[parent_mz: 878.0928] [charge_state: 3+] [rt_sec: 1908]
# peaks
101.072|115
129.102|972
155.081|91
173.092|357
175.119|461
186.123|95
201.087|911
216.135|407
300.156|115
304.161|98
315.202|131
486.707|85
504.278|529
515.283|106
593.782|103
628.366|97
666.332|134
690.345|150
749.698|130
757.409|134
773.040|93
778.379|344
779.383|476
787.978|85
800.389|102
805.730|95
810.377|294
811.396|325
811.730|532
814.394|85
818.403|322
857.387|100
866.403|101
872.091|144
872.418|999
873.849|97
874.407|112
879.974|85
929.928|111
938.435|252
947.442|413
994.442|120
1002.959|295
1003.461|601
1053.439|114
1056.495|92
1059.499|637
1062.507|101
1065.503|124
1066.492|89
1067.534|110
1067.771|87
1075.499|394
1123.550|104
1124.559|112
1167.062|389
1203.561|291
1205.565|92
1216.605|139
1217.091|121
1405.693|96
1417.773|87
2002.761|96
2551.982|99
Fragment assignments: y1 at 175.119, y2 at 304.161, y4 at 504.278, y6 at 690.345, y7 at 818.403, y8 at 947.442, y9 at 1075.499, y10 at 1203.561, y11 2+ at 666.332, y13 2+ at 810.377, y14 2+ at 874.407, y15 2+ at 938.435, y16 2+ at 1002.959, y17 2+ at 1059.499, y18 2+ at 1123.550, y19 2+ at 1167.062, y19 3+ at 778.379, y20 2+ at 1216.605, y20 3+ at 811.396, b2 at 201.087, b3 at 300.156, b5 at 515.283, b6 at 628.366, b7 at 757.409, b13 2+ at 779.383, y7-H2O at 800.389, y15-NH3 2+ at 929.928, y16-NH3 2+ at 994.442, b18-NH3 2+ at 1056.495, a2 at 173.092, prec-H2O 3+ at 872.091, prec-NH3 3+ at 872.418, SK internal at 216.135, VSK internal at 315.202, Imm-Q at 101.072, y20 3+ isotope at 811.730, y16 2+ isotope at 1003.461
Putative peptide: AEVSKLEQQC(cam)QKQQEQADSLER
Certainty: near certain
Not ruled out: n/a
Modifications: carbamidomethylation on C10
Formula: C106H178N34O42S
Calculated mass: 2631.2559 Da
Explained intensity: 76%
Backbone bonds with an ion: 17 of 21
Protein: Nuclear mitotic apparatus protein 1 (NUMA1, Q14980)
Residues: 1127-1148
Measured neutral mass: 2631.257 Da
Order not fixed by the main ion series: A1-E2, C10-Q11, A17-D18, S19-L20

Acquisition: Taxonomy: Homo sapiens. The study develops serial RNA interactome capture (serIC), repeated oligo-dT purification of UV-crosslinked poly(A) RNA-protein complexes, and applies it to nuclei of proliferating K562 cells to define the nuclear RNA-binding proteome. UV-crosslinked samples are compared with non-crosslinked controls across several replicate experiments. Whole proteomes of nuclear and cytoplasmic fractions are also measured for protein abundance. Conditions of this sample: strain: K562; material: nuclear fraction; extract: total protein; method: nanoLC-MS/MS Q Exactive Plus, data-dependent. The proteins had been digested by trypsin. The fragmentation method was HCD.